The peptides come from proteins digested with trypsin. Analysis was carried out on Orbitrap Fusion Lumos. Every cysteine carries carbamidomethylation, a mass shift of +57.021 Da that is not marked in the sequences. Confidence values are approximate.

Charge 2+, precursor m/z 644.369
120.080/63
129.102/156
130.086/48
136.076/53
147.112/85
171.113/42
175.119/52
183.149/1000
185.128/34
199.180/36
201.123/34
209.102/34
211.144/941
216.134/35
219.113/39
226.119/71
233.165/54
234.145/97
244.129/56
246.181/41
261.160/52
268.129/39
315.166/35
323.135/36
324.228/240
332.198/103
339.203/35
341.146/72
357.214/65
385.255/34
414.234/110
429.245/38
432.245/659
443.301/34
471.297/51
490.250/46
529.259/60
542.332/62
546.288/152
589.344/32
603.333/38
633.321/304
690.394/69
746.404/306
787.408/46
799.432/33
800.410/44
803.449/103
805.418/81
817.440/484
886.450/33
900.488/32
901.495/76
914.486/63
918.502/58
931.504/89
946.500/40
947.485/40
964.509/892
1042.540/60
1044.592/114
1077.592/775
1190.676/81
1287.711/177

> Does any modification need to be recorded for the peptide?
No reportable modification.

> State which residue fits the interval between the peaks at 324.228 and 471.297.
The spacing comes out at 147.069. That corresponds to phenylalanine (F), residue mass 147.068.

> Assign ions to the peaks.
147.11 y1 +K
234.15 y2 +S
432.25 y4 +PT
546.29 y5 +N
633.32 y6 +S
746.40 y7 +L
817.44 y8 +A
964.51 y9 +F
1077.59 y10 +I
1190.68 y11 +I
211.14 b2 +PI
324.23 b3 +I
471.30 b4 +F
542.33 b5 +A
129.10 y1-18
130.09 y1-17
216.13 y2-18
414.23 y4-18
529.26 y5-17
799.43 y8-18
800.41 y8-17
946.50 y9-18
947.49 y9-17
183.15 a2
443.30 a4
185.13 int(AL)
201.12 int(LS)
219.11 int(FA)
233.17 int(IF-28)
261.16 int(IF)
315.17 int(LSN)
332.20 int(IFA)
120.08 immonium F

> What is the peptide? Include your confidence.
PIIFALSNPTSK (99%)

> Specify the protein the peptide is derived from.
Malic enzyme (g.38905, A0A1B6G2L6, Cuerna arida), residues 480 to 491; it is shared, with other genes numbering 4.

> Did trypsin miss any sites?
The peptide contains none.